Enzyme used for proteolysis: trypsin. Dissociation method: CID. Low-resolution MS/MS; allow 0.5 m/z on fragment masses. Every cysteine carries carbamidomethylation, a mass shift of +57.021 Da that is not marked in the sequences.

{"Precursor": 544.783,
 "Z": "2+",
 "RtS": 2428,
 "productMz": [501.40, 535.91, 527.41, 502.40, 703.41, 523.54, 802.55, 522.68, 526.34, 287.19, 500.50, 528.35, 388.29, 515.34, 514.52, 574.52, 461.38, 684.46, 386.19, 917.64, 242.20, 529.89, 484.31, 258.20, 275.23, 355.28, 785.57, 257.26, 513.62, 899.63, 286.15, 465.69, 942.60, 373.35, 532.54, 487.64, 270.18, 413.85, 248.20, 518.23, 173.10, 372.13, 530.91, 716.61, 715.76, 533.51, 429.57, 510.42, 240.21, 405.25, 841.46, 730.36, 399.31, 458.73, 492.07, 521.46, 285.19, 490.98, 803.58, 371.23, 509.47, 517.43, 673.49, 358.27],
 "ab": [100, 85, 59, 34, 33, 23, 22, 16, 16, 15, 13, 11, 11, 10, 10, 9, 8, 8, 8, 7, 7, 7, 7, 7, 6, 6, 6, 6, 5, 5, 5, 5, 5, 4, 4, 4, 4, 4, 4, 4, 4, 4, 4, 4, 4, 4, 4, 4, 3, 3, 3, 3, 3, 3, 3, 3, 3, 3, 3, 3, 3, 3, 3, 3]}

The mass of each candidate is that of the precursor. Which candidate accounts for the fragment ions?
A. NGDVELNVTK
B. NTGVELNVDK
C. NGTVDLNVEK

A
The b and y ions that match come to 12 for A, 4 for B and 4 for C.

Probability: 0.99
What each peak is: 248.20 y2 | 270.18 b3-NH3 | 287.19 b3 | 358.27 a4 | 386.19 b4 | 461.38 y4 | 515.34 b5 | 535.91 precursor-H2O 2+ | 574.52 y5 | 703.41 y6 | 785.57 y7-NH3 | 802.55 y7 | 803.58 y7 isotope | 841.46 b8 | 899.63 y8-H2O | 917.64 y8 | 942.60 b9